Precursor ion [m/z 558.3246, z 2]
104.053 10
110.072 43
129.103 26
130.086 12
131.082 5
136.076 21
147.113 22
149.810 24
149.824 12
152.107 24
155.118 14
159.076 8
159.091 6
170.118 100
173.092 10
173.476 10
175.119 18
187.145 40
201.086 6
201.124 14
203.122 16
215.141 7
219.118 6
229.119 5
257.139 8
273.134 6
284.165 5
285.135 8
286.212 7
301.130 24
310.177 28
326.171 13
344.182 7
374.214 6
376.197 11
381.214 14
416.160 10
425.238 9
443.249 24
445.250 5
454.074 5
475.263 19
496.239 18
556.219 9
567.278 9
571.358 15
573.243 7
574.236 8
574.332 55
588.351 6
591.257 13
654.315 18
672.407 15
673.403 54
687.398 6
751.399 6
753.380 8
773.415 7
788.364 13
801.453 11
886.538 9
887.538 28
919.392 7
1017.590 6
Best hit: VEK[+86.0368]VVVSNR
Estimated probability: 90%
Next best: none
Explained intensity: 24%
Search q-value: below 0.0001
Protein's organism: Mus musculus
Observed mass: 1114.635 Da
Annotation:
104.053 10 ?
110.072 43 ?
129.103 26 ?
130.086 12 ?
131.082 5 ?
136.076 21 ?
147.113 22 ?
149.810 24 ?
149.824 12 ?
152.107 24 ?
155.118 14 ?
159.076 8 ?
159.091 6 ?
170.118 100 ?
173.092 10 ?
173.476 10 ?
175.119 18 y1
187.145 40 ?
201.086 6 ?
201.124 14 a2
203.122 16 ?
215.141 7 ?
219.118 6 ?
229.119 5 b2
257.139 8 ?
273.134 6 ?
284.165 5 ?
285.135 8 ?
286.212 7 ?
301.130 24 ?
310.177 28 ?
326.171 13 ?
344.182 7 ?
374.214 6 ?
376.197 11 y3
381.214 14 ?
416.160 10 ?
425.238 9 b3-H2O
443.249 24 b3
445.250 5 ?
454.074 5 ?
475.263 19 y4
496.239 18 ?
556.219 9 ?
567.278 9 ?
571.358 15 ?
573.243 7 ?
574.236 8 ?
574.332 55 y5
588.351 6 ?
591.257 13 ?
654.315 18 ?
672.407 15 ?
673.403 54 y6
687.398 6 ?
751.399 6 ?
753.380 8 ?
773.415 7 ?
788.364 13 ?
801.453 11 ?
886.538 9 ?
887.538 28 y7
919.392 7 ?
1017.590 6 ?

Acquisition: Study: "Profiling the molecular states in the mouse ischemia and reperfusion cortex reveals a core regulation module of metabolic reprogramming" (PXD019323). Organism of origin: Mus musculus. Digestion protease: trypsin. Instrument used: Q Exactive Plus. Fragmentation used: HCD.